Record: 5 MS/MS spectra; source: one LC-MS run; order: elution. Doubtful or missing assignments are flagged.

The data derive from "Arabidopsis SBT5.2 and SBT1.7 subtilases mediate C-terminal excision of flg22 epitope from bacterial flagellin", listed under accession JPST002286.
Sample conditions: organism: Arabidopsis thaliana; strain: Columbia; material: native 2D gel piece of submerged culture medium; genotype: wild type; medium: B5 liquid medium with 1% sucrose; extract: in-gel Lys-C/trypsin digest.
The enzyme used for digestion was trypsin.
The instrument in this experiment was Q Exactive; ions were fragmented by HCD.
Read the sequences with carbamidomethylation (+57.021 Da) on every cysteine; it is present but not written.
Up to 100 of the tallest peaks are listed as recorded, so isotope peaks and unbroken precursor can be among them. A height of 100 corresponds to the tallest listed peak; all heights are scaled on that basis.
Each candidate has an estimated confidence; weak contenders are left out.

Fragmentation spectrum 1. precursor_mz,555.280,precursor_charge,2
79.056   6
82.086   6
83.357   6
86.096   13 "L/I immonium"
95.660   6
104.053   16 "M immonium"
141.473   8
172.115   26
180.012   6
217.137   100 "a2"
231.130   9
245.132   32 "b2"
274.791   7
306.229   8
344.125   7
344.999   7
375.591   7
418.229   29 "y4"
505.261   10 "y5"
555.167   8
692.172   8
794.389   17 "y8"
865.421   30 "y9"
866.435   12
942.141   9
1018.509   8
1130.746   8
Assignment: MIASTTSPSSK
Reliability: 90%

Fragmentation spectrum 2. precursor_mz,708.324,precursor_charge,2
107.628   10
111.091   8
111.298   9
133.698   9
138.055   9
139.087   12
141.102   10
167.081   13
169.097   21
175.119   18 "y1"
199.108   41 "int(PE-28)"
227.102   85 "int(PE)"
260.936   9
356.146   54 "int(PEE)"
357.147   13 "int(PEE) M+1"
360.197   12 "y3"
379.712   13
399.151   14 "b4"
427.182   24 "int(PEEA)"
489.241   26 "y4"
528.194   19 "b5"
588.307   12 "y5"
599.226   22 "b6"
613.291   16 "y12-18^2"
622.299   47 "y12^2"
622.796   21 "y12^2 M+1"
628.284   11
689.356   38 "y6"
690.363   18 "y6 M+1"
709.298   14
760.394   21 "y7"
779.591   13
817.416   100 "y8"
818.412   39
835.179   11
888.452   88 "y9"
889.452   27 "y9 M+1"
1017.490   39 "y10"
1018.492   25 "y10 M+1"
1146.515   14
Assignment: GDPEEAGATVENAR
Reliability: 99%

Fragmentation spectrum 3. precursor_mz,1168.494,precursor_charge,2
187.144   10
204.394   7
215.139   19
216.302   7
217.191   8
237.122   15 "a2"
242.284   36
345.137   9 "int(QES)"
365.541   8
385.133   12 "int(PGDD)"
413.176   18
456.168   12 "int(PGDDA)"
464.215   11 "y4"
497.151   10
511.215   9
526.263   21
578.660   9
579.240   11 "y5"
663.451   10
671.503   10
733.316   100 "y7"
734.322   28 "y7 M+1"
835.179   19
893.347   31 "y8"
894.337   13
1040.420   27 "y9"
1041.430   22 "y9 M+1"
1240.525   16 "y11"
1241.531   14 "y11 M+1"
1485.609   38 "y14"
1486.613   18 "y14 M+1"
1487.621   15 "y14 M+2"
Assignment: TYQESLEGGMTVFCPGDDAMK
Reliability: 90%

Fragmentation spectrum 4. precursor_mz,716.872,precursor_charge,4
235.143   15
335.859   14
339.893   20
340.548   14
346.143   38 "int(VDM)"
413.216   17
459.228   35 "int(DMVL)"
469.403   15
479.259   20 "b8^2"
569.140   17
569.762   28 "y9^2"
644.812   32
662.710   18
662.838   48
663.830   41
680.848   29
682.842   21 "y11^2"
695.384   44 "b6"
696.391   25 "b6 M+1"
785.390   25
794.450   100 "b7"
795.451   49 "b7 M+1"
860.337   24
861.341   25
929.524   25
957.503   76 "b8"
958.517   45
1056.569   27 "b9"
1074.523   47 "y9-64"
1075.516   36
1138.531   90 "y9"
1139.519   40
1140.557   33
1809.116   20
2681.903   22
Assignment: QERPLAVYVVDMVLLPEEM[Oxidation]FGERK
Reliability: 90%

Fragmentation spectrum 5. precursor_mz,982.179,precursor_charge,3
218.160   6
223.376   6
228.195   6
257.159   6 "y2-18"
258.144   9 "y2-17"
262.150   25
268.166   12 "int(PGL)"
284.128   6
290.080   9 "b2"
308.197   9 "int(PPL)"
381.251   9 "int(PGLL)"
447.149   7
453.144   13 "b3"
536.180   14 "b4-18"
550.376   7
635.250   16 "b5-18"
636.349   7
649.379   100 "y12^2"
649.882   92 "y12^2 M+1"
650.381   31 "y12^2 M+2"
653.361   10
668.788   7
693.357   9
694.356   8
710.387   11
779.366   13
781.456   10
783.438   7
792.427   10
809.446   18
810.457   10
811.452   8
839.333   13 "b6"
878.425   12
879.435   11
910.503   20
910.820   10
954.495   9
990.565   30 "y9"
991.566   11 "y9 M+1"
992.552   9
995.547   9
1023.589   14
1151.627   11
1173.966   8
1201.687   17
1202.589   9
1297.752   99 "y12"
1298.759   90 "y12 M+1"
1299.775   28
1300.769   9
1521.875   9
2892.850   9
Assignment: CEYTVWPGLLSNAGVPPLPTTGFVLQK
Reliability: 60%
Alternative assignments: none of these (prob. 40%)